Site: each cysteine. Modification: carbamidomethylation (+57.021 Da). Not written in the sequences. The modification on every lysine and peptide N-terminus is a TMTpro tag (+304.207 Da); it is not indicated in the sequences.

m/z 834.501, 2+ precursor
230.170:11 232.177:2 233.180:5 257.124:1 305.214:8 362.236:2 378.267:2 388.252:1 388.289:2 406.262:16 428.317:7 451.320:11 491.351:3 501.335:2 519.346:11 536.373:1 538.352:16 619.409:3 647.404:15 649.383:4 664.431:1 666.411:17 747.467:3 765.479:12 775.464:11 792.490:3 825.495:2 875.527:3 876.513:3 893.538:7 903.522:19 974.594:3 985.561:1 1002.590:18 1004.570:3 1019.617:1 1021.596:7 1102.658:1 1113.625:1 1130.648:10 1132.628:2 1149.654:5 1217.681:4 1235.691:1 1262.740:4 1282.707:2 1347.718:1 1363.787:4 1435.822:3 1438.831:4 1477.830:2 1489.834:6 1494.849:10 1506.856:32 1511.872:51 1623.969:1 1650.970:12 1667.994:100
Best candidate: TLQQQVQSK (confidence 0.99)
Elemental formula: C60[13C]14H128N16[15N]4O22
Theoretical neutral mass: 1666.9863 Da
Intensity explained: 66%
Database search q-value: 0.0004
Protein match: Xin actin-binding repeat-containing protein 1-like (LOC103065898, A0A9F5MTW9)
Neutral mass: 1666.987 Da
Order taken from the database: none
Peak annotations: 1667.994 -> parent; 903.522 -> b5; 1002.590 -> b6; 666.411 -> y3; 406.262 -> b1; 538.352 -> y2; 647.404 -> b3; 765.479 -> y4; 451.320 -> y1; 775.464 -> b4; 519.346 -> b2; 1130.648 -> b7; 305.214 -> whole tag; 893.538 -> y5; 1021.596 -> y6; 1149.654 -> y7; 1262.740 -> y8; 649.383 -> y3-NH3; 1217.681 -> b8; 875.527 -> y5-H2O; 876.513 -> y5-NH3; 1004.570 -> y6-NH3; 747.467 -> y4-H2O; 619.409 -> a3; 491.351 -> a2; 974.594 -> a6; 378.267 -> a1; 825.495 -> parent-H2O++; 1132.628 -> y7-NH3; 501.335 -> b2-H2O; 257.124 -> internal QQ; 1102.658 -> a7; 985.561 -> b6-NH3; 1113.625 -> b7-NH3

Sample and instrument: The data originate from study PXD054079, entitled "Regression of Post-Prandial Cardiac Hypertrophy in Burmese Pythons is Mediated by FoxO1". The sample under study is from Python bivittatus. Sample conditions: material: heart ventricle tissue; mixed: pooled feeding timepoints (TMT multiplex). The enzyme used for digestion was trypsin. Instrument | Q Exactive HF-X. Fragments with a clear isotope pattern were recalculated as singly charged ions.